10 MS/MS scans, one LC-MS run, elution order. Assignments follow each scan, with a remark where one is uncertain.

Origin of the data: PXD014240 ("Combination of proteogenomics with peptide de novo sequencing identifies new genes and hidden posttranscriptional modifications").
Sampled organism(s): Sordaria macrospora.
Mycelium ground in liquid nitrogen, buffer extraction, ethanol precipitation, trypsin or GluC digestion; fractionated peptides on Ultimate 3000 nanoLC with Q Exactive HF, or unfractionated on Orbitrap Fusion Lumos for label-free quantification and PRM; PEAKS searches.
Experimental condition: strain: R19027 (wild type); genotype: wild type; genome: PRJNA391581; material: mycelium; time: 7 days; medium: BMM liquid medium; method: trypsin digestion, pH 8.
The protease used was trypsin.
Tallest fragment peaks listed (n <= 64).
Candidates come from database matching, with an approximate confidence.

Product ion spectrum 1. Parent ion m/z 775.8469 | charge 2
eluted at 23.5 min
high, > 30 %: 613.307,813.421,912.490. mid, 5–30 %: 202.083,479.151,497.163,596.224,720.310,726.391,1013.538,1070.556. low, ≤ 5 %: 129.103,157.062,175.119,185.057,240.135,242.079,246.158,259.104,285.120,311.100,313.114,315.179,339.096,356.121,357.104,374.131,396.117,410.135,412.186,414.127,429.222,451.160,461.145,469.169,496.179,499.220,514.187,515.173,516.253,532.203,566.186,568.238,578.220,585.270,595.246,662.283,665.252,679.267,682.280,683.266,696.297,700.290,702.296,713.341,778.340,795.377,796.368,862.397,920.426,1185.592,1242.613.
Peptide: SNGDGTVSLP(+15.99)SNC(+57.02)AR
P(correct): 40%
Runners-up: other - 60%
Observed mass: 1549.679 Da
Annotated peaks: 175.12 -> y1 | 185.06 -> b2-NH3 | 202.08 -> b2 | 242.08 -> b3-NH3 | 246.16 -> y2 | 259.10 -> b3 | 356.12 -> b4-H2O | 357.10 -> b4-NH3 | 374.13 -> b4 | 414.13 -> b5-NH3 | 514.19 -> b6-H2O | 515.17 -> b6-NH3 | 532.20 -> b6 | 700.29 -> b8-H2O | 702.30 -> y6-H2O | 720.31 -> y6 | 920.43 -> y8

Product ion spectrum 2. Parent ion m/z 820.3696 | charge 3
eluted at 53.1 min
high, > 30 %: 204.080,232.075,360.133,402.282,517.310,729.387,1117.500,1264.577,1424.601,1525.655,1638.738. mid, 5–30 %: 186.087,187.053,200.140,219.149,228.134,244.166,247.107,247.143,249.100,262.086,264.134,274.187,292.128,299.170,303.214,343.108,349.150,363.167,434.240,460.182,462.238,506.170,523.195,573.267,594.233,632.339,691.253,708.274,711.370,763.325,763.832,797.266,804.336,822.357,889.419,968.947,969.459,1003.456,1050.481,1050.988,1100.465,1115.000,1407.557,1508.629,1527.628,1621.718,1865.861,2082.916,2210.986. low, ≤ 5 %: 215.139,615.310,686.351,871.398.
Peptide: C(+57.02)AQYANIITC(+57.02)FNNC(+57.02)PN(+0.98)DVRK
P(correct): 99%
Runners-up: -
Explained intensity: 84%; Organism: Sordaria macrospora; Observed mass: 2458.087 Da; Order not fixed by the main ion series: C1-A2, R19-K20
Annotated peaks: 186.09 -> int(AN) | 200.14 -> int(NI-CO) | 204.08 -> a2 | 215.14 -> int(IT) | 228.13 -> int(NI) | 232.08 -> b2 | 262.09 -> int(TC(+57.02)) | 264.13 -> int(QY-CO) | 292.13 -> int(QY) | 299.17 -> int(ANI) | 303.21 -> y2 | 343.11 -> b3-NH3 | 349.15 -> int(YAN) | 360.13 -> b3 | 363.17 -> int(AQY) | 402.28 -> y3 | 506.17 -> b4-NH3 | 517.31 -> y4 | 523.20 -> b4 | 594.23 -> b5 | 615.31 -> y5-NH3 | 632.34 -> y5 | 691.25 -> b6-NH3 | 708.27 -> b6 | 711.37 -> y6-H2O | 729.39 -> y6 | 763.33 -> y12^2+ | 804.34 -> b7-NH3 | 871.40 -> y7-H2O | 889.42 -> y7 | 968.95 -> y16^2+ | 1003.46 -> y8 | 1050.48 -> y17^2+ | 1100.47 -> y9-NH3 | 1117.50 -> y9 | 1264.58 -> y10 | 1407.56 -> y11-NH3 | 1424.60 -> y11 | 1508.63 -> y12-NH3 | 1525.66 -> y12 | 1621.72 -> y13-NH3 | 1638.74 -> y13 | 1865.86 -> y15 | 2082.92 -> y17-NH3 | 2210.99 -> y18-NH3

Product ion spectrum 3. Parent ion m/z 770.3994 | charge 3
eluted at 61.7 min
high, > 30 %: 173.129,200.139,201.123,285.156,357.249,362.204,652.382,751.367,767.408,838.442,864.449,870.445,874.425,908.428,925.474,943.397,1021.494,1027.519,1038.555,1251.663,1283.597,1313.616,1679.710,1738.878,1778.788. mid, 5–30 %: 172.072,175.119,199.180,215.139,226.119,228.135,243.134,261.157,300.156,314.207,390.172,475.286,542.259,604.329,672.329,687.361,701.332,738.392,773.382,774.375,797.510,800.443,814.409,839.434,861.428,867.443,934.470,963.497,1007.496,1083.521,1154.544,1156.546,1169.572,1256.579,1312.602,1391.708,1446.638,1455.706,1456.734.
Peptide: SLLEGAPSVGM(+15.99)GGVISAN(+0.98)GTHPLK
P(correct): 90%
Runners-up: -
Explained intensity: 36%; Organism: Sordaria macrospora; Observed mass: 2308.176 Da; Order not fixed by the main ion series: S1-L2, E4-A6, P7-V9, G10-M11, G12-V14, G19-H21, P22-K24
Annotated peaks: 173.13 -> a2 | 201.12 -> b2 | 226.12 -> int(GAP) | 300.16 -> int(LEG) | 314.21 -> b3 | 357.25 -> y3 | 652.38 -> y6 | 767.41 -> y7 | 838.44 -> y8 | 861.43 -> y18-NH3^2+ | 925.47 -> y9 | 1038.56 -> y10 | 1154.54 -> b13-H2O | 1251.66 -> y13 | 1455.71 -> y15 | 1738.88 -> y18

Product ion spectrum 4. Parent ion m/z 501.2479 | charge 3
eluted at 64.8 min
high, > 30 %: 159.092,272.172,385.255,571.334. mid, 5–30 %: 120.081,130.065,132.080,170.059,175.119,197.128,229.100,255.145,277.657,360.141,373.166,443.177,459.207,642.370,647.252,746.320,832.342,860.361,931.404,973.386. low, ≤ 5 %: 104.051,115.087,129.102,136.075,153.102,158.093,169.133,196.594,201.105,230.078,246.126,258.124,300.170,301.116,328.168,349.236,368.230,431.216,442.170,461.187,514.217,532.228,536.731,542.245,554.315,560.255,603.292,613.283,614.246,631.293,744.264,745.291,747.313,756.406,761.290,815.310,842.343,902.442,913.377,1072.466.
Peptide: VPMMTADNAWLPR
P(correct): 98%
Runners-up: -
Explained intensity: 82%; Organism: Sordaria macrospora; Observed mass: 1500.722 Da; Order not fixed by the main ion series: V1-P2
Annotated peaks: 104.05 -> imm(M) | 158.09 -> y1-NH3 | 159.09 -> imm(W) | 169.13 -> a2 | 175.12 -> y1 | 197.13 -> b2 | 201.11 -> int(PM-CO) | 229.10 -> int(PM) | 230.08 -> int(DN) | 255.15 -> y2-NH3 | 258.12 -> int(AW) | 272.17 -> y2 | 277.66 -> y4-NH3^2+ | 300.17 -> a3 | 301.12 -> int(ADN) | 328.17 -> b3 | 360.14 -> int(PMM) | 368.23 -> y3-NH3 | 385.26 -> y3 | 431.22 -> a4 | 459.21 -> b4 | 461.19 -> int(PMMT) | 532.23 -> int(PMMTA) | 542.25 -> b5-H2O | 560.26 -> b5 | 571.33 -> y4 | 613.28 -> b6-H2O | 631.29 -> b6 | 642.37 -> y5 | 647.25 -> int(PMMTAD) | 746.32 -> b7 | 756.41 -> y6 | 842.34 -> b8-H2O | 860.36 -> b8 | 931.40 -> b9

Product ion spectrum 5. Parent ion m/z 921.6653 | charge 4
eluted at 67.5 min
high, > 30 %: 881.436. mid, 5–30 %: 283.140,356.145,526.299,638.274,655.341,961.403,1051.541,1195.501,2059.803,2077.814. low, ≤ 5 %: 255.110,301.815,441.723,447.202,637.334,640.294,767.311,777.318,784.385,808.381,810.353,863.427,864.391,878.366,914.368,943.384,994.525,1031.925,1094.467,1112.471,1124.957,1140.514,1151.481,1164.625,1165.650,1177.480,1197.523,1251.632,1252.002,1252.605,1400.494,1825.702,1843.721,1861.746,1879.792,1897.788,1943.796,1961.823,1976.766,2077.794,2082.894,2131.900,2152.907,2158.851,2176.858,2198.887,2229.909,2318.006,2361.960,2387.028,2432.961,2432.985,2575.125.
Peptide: YAPPHDEGGSTT(+79.97)PEDLDNTVANASLGLPEEPGQPK
P(correct): 75%
Runners-up: other - 25%
Observed mass: 3682.632 Da
Annotated peaks: 283.14 -> int(PGQ) | 356.15 -> int(PEE) | 447.20 -> int(PPHD) | 526.30 -> y5 | 637.33 -> y6-H2O | 638.27 -> int(PEEPGQ) | 655.34 -> y6 | 784.39 -> y7 | 810.35 -> b7 | 863.43 -> y8-H2O | 881.44 -> y8 | 994.53 -> y9 | 1051.54 -> y10 | 1094.47 -> b11-H2O | 1112.47 -> b11 | 1164.63 -> y11 | 1195.50 -> b12-H3PO4 | 1252.00 -> b24-NH3^2+ | 1976.77 -> b18 | 2059.80 -> b19-H2O | 2077.79 -> b19 | 2158.85 -> b20-H2O | 2176.86 -> b20 | 2229.91 -> b21-H2O | 2361.96 -> b22 | 2432.99 -> b23

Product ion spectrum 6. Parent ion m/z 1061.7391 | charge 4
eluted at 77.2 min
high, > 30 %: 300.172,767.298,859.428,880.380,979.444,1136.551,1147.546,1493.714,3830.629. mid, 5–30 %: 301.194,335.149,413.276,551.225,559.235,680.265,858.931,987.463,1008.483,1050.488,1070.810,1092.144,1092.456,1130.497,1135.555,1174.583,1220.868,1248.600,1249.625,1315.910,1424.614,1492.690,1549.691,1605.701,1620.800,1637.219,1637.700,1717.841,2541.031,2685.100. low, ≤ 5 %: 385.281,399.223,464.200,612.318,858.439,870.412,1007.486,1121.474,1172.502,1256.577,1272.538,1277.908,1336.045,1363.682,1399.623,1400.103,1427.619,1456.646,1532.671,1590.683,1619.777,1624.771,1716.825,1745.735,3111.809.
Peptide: SVLIGN(+0.98)GLTDPLTQYEHYRPM(+15.99)AC(+57.02)GEGGYPAVLSESEC(+57.02)R
P(correct): 75%
Runners-up: SVLIGNGLTDPLTQ(+0.98)YEHYRPM(+15.99)AC(+57.02)GEGGYPAVLSESEC(+57.02)R - 10%; other - 15%
Organism: Sordaria macrospora; Observed mass: 4242.927 Da
Annotated peaks for the leading candidate: 335.15 -> y2 | 385.28 -> a4 | 399.22 -> int(LIGN(+0.98)) | 413.28 -> b4 | 464.20 -> y3 | 551.23 -> y4 | 680.27 -> y5 | 767.30 -> y6 | 880.38 -> y7 | 979.44 -> y8 | 1050.49 -> y9 | 1121.47 -> y20^2+ | 1130.50 -> y10-NH3 | 1147.55 -> y10 | 1277.91 -> y34^3+ | 1637.22 -> y28^2+

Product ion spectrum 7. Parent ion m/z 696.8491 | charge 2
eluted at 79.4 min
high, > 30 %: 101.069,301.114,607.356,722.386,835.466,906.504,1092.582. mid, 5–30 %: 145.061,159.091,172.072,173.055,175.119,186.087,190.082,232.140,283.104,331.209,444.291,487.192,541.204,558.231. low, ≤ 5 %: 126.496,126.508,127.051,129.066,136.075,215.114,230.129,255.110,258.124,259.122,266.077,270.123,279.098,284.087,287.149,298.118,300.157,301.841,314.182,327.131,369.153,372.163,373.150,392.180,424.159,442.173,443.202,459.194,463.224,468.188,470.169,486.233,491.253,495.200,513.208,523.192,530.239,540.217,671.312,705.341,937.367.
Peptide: DGQWALDYIVGR
P(correct): 75%
Runners-up: other - 25%
Observed mass: 1391.684 Da
Annotated peaks: 101.07 -> imm(Q) | 136.08 -> imm(Y) | 145.06 -> a2 | 159.09 -> imm(W) | 173.06 -> b2 | 175.12 -> y1 | 186.09 -> int(GQ) | 215.11 -> y2-NH3 | 230.13 -> int(WA-CO) | 232.14 -> y2 | 258.12 -> int(WA) | 279.10 -> int(DY) | 283.10 -> b3-H2O | 284.09 -> b3-NH3 | 300.16 -> int(ALD) | 301.11 -> b3 | 314.18 -> y3-NH3 | 331.21 -> y3 | 372.16 -> int(GQW) | 392.18 -> int(LDY) | 443.20 -> int(GQWA) | 444.29 -> y4 | 470.17 -> b4-NH3 | 486.23 -> int(WALD) | 487.19 -> b4 | 491.25 -> int(DYIV) | 530.24 -> a5 | 540.22 -> b5-H2O | 541.20 -> b5-NH3 | 558.23 -> b5 | 607.36 -> y5 | 671.31 -> b6 | 722.39 -> y6 | 835.47 -> y7 | 906.50 -> y8 | 1092.58 -> y9

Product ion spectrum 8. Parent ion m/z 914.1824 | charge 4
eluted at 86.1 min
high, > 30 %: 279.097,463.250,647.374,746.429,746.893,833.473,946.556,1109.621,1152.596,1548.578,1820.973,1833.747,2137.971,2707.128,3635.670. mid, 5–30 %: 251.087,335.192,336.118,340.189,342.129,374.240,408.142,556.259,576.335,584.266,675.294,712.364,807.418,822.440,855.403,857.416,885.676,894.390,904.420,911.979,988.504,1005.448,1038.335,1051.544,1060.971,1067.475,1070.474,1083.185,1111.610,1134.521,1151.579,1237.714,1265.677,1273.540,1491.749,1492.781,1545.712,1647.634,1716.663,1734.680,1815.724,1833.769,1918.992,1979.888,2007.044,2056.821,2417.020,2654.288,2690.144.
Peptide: DYEGTGDVYPLGQDVSVPGSLNDKYLSVAIGASTK and a calcium ion in place of two protons (+37.947 Da), position not fixed by the fragments
P(correct): 40%
Runners-up: other - 60%
Observed mass: 3652.700 Da
Annotated peaks: 279.10 -> b2 | 335.19 -> y3 | 408.14 -> b3 | 463.25 -> y5 | 576.34 -> y6 | 584.27 -> int(PGSLND) | 647.37 -> y7 | 833.47 -> y9 | 946.56 -> y10 | 1109.62 -> y11 | 1237.71 -> y12 | 1548.58 -> b14 | 1647.63 -> b15 | 1716.66 -> b16-H2O | 1734.68 -> b16 | 1815.72 -> b17-H2O | 1820.97 -> y18 | 1833.75 -> b17 | 2417.02 -> b23 | 2690.14 -> b25-H2O

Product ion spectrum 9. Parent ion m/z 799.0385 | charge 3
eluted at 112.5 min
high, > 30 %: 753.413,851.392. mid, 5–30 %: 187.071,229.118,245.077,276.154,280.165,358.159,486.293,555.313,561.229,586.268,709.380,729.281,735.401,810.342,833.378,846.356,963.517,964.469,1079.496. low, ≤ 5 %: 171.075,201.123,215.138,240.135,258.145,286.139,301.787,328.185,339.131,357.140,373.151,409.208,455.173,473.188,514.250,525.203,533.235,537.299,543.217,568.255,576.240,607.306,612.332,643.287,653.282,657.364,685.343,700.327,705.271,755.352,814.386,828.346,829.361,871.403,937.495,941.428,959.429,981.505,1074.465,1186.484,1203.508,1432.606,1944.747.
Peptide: ADSTWGEVLDELDLPTS(+79.97)PLEK
P(correct): 99%
Runners-up: -
Explained intensity: 74%; Organism: Sordaria macrospora; Observed mass: 2394.094 Da; Order not fixed by the main ion series: A1-D2, S3-W5, G6-V8, P15-T16, P18-L19, E20-K21
Annotated peaks: 187.07 -> b2 | 201.12 -> int(EV-CO) | 229.12 -> int(EV) | 245.08 -> int(DE) | 258.15 -> y2-H2O | 276.15 -> y2 | 286.14 -> int(GEV) | 328.19 -> int(VLD) | 357.14 -> b4-H2O | 358.16 -> int(LDE) | 373.15 -> int(WGE) | 473.19 -> int(DELD) | 486.29 -> y4 | 533.24 -> a5 | 543.22 -> b5-H2O | 555.31 -> y5-H3PO4 | 561.23 -> b5 | 576.24 -> int(PTS(+79.97)PL) | 612.33 -> y11-H3PO4^2+ | 653.28 -> y5 | 729.28 -> b7-H2O | 753.41 -> y7-H3PO4 | 828.35 -> b8-H2O | 833.38 -> y7-H2O | 846.36 -> b8 | 851.39 -> y7 | 941.43 -> b9-H2O | 959.43 -> b9 | 964.47 -> y8 | 981.51 -> y9-H3PO4 | 1074.47 -> b10 | 1079.50 -> y9 | 1203.51 -> b11

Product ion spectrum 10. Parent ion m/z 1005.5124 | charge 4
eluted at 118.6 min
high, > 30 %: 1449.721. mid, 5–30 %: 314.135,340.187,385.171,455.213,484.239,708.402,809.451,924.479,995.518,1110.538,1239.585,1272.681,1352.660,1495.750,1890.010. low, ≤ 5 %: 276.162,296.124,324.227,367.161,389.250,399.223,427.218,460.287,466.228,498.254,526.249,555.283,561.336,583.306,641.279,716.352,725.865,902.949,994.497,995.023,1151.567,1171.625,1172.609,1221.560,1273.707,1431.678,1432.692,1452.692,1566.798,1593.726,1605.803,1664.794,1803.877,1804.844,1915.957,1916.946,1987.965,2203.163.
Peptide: LPLPIEEELHTPGS(+79.97)PIIAPTDIGVPLEDADTFTALTR
P(correct): 95%
Runners-up: -
Explained intensity: 89%; Organism: Sordaria macrospora; Observed mass: 4018.020 Da; Order not fixed by the main ion series: L1-L3, P4-H10, P12-S14, P15-I16, P19-I22, G23-V24, T36-R37
Annotated peaks: 276.16 -> y2 | 296.12 -> int(PTD-H2O) | 314.14 -> int(PTD) | 324.23 -> b3 | 340.19 -> int(PIE) | 385.17 -> int(APTD) | 389.25 -> y3 | 427.22 -> int(PTDI) | 455.21 -> int(PLED) | 460.29 -> y4 | 484.24 -> int(PTDIG) | 498.25 -> y9^2+ | 526.25 -> int(PLEDA) | 561.34 -> y5 | 583.31 -> int(PTDIGV) | 641.28 -> int(PLEDAD) | 708.40 -> y6 | 716.35 -> y13-H2O^2+ | 809.45 -> y7 | 924.48 -> y8 | 994.50 -> b18^2+ | 995.52 -> y9 | 1110.54 -> y10 | 1171.63 -> b10 | 1221.56 -> y11-H2O | 1239.59 -> y11 | 1272.68 -> b11 | 1352.66 -> y12 | 1432.69 -> y13-NH3 | 1449.72 -> y13 | 1495.75 -> b14-H3PO4 | 1593.73 -> b14 | 1605.80 -> y15 | 1803.88 -> b16 | 1890.01 -> b18-H3PO4 | 1916.95 -> b17 | 2203.16 -> b21-H3PO4